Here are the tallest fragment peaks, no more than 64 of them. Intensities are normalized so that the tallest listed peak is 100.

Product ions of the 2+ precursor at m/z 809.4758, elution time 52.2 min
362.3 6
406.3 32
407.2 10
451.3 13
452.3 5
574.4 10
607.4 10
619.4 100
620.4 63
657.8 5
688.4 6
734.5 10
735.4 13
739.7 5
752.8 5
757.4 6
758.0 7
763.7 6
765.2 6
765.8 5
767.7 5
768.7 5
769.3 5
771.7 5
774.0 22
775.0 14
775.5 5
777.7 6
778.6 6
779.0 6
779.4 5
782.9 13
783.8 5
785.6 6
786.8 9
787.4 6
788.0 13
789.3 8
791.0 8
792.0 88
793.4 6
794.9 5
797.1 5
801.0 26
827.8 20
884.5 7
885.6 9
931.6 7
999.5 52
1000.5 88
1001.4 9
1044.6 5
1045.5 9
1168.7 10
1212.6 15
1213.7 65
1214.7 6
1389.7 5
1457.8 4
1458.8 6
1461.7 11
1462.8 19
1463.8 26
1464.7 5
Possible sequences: {"[+304.2071]-TPAGGPVDPAK[+304.2071]": "99%"}
Molecular formula: C60[13C]14H122N14[15N]4O21 | Calculated monoisotopic mass: 1616.9383 Da | Error: -0.8 ppm | Cleavages seen: 6 of 10 | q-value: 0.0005 | Protein match: 2',3'-cyclic-nucleotide 2'-phosphodiesterase (KY5_1974, A0A291Q5V7) | Residues: 477-487 | Order not fixed by the main ion series: P2-A3, P6-V7, P9-A10
Annotation: b(1)+ at 406.3, b(1)+ isotope at 407.2, y(1)+ at 451.3, y(1)+ isotope at 452.3, b(3)+ at 574.4, y(3)+ at 619.4, b(5)+ at 688.4, y(4)+ at 734.5, a(6)+ at 757.4, b(7)+ at 884.5, b(8)+ at 999.5, y(8)+ at 1044.6, y(10)+ at 1212.6

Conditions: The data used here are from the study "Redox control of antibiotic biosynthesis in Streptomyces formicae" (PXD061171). Sample organism: Streptomyces formicae. The sample: material: whole-cell biomass; medium: SFM agar; time: 5 days growth. Protein cleavage by trypsin. Fragmentation by CID; spectra measured on Orbitrap Eclipse. Expect fragment mass errors of up to 0.5 m/z.